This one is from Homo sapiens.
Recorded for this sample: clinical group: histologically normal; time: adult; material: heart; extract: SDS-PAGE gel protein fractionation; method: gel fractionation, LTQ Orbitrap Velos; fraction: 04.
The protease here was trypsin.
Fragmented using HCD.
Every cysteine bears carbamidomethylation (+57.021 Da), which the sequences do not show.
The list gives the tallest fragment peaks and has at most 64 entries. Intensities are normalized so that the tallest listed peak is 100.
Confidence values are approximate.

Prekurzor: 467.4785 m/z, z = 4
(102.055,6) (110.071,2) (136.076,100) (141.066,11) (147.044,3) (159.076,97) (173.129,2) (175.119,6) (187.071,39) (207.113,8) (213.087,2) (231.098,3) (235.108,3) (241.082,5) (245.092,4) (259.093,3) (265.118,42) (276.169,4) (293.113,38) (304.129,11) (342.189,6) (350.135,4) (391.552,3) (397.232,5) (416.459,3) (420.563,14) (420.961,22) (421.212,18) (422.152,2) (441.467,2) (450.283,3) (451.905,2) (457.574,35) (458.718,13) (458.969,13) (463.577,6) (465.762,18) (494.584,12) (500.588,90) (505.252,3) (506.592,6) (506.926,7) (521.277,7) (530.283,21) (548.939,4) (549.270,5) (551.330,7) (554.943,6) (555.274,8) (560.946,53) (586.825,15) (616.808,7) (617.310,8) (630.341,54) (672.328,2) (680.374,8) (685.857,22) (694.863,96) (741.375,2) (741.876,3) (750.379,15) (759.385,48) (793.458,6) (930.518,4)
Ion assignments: {"y1": 175.119, "y3": 450.283, "y4": 551.330, "y4^2+": 276.169, "y5": 680.374, "y6": 793.458, "y6^2+": 397.232, "y7": 930.518, "y7^2+": 465.762, "y8^2+": 530.283, "y9^2+": 586.825, "y9^3+": 391.552, "y10^2+": 630.341, "y10^3+": 420.563, "y11^2+": 694.863, "y11^3+": 463.577, "y12^2+": 759.385, "y12^3+": 506.592, "y13^3+": 560.946, "y13^4+": 420.961, "b2": 187.071, "b3": 350.135, "y8-H2O^2+": 521.277, "y11-H2O^2+": 685.857, "y12-H2O^2+": 750.379, "a2": 159.076, "internal-AY-CO": 207.113, "internal-ET-H2O": 213.087, "internal-ET": 231.098, "internal-AY": 235.108, "internal-EE-H2O": 241.082, "internal-EE": 259.093, "internal-YE-CO": 265.118, "internal-YE": 293.113, "Imm-E": 102.055, "Imm-H": 110.071, "Imm-Y": 136.076, "y13^4+ 13C": 421.212, "y12^3+ 13C": 506.926}
First choice: N(+0.98)AYEESLEHLETFKR
Match confidence: 99%
Modified residues: deamidation on N1 | Elemental formula: C82H123N21O29 | Precursor mass error: +2.9 ppm | Share of listed intensity explained: 76% | Bond coverage: 12 of 14 | Observed mass: 1865.885 Da | Stretches of unproven order: N1-A2, F13-K14